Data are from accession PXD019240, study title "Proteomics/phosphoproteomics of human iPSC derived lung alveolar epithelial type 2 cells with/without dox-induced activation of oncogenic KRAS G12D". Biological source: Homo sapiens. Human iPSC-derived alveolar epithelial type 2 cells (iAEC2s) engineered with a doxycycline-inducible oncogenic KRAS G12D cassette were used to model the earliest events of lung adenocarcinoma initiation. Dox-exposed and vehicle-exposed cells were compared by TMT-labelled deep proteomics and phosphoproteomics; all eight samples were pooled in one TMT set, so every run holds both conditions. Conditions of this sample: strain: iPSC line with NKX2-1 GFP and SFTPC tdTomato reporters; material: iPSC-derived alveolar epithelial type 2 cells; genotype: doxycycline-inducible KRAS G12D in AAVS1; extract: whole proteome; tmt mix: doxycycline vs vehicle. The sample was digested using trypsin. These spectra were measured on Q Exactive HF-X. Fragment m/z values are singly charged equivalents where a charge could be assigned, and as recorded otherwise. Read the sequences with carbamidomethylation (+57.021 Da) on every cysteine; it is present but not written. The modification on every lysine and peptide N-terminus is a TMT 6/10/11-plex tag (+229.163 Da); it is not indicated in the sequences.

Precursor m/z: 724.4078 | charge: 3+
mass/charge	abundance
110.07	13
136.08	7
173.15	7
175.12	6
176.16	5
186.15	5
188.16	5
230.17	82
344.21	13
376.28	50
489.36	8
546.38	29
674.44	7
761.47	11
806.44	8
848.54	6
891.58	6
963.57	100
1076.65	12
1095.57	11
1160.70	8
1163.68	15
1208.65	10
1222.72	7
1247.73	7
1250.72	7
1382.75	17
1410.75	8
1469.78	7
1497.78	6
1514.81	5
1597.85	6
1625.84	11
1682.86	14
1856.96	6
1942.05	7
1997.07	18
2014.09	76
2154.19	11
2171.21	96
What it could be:
  NFKDISSCSQGIK (prob. 99%)
Modified residues: only the fixed ones; Molecular formula: C86[13C]12H162N21[15N]3O28S; Precursor mass error: -0.4 ppm; Intensity explained: 73%; Bond coverage: 11 of 12; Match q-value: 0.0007; Organism: Homo sapiens; Order not fixed by the main ion series: F2-K3
Assigned peaks: y1 +K 376.28, y2 +I 489.36, y3 +G 546.38, y4 +Q 674.44, y5 +S 761.47, y8 +SSC 1095.57, y9 +I 1208.65, b1 +N 344.21, b3 +FK 848.54, b4 +D 963.57, b5 +I 1076.65, b6 +S 1163.68, b7 +S 1250.72, b8 +C 1410.75, b9 +S 1497.78, b10 +Q 1625.84, b11 +G 1682.86, a7 1222.72, a8 1382.75, a9 1469.78, a10 1597.85, prec 2171.21, tag ion 230.17